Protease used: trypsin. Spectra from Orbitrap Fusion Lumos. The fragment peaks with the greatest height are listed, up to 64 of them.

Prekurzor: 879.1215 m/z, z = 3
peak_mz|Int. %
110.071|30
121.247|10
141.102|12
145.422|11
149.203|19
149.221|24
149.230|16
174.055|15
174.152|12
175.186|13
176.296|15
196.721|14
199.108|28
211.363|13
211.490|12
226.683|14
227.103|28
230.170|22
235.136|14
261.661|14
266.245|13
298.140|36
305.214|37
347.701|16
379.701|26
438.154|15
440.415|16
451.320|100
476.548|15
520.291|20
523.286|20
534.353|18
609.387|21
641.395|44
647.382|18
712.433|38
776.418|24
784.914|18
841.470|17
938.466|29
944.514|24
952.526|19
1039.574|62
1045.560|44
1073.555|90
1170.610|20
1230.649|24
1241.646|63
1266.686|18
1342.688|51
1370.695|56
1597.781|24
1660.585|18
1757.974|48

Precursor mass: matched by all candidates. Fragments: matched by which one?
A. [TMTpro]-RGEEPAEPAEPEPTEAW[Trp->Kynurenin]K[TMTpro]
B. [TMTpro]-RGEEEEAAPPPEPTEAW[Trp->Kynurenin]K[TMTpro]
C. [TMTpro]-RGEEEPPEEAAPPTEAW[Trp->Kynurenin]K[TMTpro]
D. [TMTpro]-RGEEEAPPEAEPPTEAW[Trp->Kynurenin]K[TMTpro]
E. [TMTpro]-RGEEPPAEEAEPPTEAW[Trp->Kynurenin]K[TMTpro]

A: [TMTpro]-RGEEPAEPAEPEPTEAW[Trp->Kynurenin]K[TMTpro].

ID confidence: fairly confident
What each peak is:
internal PT 199.108
internal EP 227.103
internal EPA 298.140
cleaved tag 305.214
y1 451.320
y6^2 520.291
y2 641.395
b3 647.382
y3 712.433
b4 776.418
y4 841.470
b6 944.514
y6 1039.574
a7 1045.560
b7 1073.555
b8 1170.610
b9 1241.646
a10 1342.688
b10 1370.695